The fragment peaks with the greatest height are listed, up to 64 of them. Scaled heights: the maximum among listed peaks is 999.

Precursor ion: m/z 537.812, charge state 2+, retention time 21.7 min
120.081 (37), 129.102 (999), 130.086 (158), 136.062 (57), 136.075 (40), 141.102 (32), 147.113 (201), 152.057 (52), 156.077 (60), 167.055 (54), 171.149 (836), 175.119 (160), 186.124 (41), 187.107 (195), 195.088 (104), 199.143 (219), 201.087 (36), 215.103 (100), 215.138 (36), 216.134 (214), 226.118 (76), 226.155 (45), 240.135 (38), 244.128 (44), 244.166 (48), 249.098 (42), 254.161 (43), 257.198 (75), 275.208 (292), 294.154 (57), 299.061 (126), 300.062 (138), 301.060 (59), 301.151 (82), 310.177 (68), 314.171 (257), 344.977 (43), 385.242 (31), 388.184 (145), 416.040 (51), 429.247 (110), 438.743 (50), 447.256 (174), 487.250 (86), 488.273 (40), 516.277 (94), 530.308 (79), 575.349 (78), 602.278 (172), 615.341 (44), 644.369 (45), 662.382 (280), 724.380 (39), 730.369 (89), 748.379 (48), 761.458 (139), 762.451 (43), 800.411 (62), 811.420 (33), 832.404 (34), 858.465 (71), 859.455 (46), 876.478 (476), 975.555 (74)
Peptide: VVDVSKGDKK - 0.99
Share of listed intensity explained: 71%; Bond coverage: 8 of 9; Neutral mass: 1073.609 Da
Interpreted peaks: 129.102 y1-H2O | 130.086 y1-NH3 | 147.113 y1 | 171.149 a2 | 186.124 internal KG | 187.107 internal VS | 199.143 b2 | 215.103 internal VD | 216.134 internal SK | 244.128 internal DK | 257.198 y2-H2O | 275.208 y2 | 301.151 internal KGD | 314.171 b3 | 388.184 internal SKGD | 429.247 y4-H2O | 438.743 y8^2 | 447.256 y4 | 488.273 y9^2 | 575.349 y5 | 644.369 y6-H2O | 662.382 y6 | 761.458 y7 | 800.411 b8 | 858.465 y8-H2O | 859.455 y8-NH3 | 876.478 y8 | 975.555 y9

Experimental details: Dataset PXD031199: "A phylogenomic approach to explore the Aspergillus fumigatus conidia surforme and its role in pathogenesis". Conditions of this sample: material: conidial surface peptides (trypsin shaving); medium: potato dextrose agar. Digestion was done with trypsin. Mass spectrometer used: Q Exactive HF.